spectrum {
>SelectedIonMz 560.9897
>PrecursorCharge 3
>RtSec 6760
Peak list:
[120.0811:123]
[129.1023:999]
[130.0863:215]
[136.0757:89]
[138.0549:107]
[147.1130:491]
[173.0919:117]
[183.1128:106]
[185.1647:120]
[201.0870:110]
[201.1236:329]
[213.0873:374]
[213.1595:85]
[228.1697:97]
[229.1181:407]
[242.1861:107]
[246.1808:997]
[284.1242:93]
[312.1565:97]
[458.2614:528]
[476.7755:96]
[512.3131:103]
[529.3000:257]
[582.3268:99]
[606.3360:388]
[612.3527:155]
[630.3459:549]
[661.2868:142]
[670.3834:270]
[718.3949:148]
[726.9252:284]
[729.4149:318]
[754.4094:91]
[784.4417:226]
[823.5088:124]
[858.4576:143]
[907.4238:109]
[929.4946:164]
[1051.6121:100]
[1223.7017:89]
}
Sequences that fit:
1. LDLKGPKAEVTAPDVK - 0.99
Mods: none
Theoretical neutral mass: 1679.9458 Da
Mass error: +0.9 ppm
Bond coverage: 12 of 15
Protein match: Protein AHNAK2 (AHNAK2, Q8IVF2)
Protein's organism: Homo sapiens
Observed mass: 1679.947 Da
Peaks accounted for: 129.10 -> y1-H2O | 246.18 -> y2 | 630.35 -> y6 | 458.26 -> y4 | 147.11 -> y1 | 229.12 -> b2 | 606.34 -> y12++ | 213.09 -> int(PD) | 201.12 -> a2 | 729.41 -> y7 | 726.93 -> y14++ | 670.38 -> y13++ | 529.30 -> y5 | 784.44 -> y15++ | 130.09 -> y1-NH3 | 929.49 -> y9 | 612.35 -> b12++ | 718.39 -> b14++ | 858.46 -> y8 | 823.51 -> b8 | 173.09 -> int(TA) | 201.09 -> int(AE) | 242.19 -> int(LK) | 1051.61 -> b10 | 228.17 -> y2-H2O | 312.16 -> int(PDV) | 476.78 -> b9++ | 284.12 -> int(APD) | 1223.70 -> b12

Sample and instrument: The sample comes from Homo sapiens. Sample conditions: strain: HCC1143; material: cells; extract: HLA class I bound peptides (immunoprecipitation); method: Q Exactive. The technique used to fragment the peptides was HCD.